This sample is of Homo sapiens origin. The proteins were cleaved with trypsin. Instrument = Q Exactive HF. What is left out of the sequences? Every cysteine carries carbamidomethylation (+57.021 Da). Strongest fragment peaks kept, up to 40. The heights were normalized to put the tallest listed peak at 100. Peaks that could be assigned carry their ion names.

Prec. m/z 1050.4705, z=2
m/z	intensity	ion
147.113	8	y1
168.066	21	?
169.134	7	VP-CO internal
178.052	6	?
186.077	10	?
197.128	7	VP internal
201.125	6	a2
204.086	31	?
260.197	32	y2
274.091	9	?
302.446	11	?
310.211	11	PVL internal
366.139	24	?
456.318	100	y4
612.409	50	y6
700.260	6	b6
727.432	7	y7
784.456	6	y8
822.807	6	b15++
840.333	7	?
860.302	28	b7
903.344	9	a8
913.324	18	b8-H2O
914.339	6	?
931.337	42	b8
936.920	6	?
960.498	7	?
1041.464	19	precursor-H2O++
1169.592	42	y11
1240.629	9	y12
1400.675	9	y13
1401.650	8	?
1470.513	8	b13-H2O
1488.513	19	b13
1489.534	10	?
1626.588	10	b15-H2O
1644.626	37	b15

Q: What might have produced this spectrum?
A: EVSSCHCAPCQGN(+0.98)GVPVLK - very high

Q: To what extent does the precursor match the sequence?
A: The computed m/z is 1050.4690; the error is therefore +1.4 ppm.

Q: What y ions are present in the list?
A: y1, y2, y4, y6, y7, y8, y11, y12 and y13.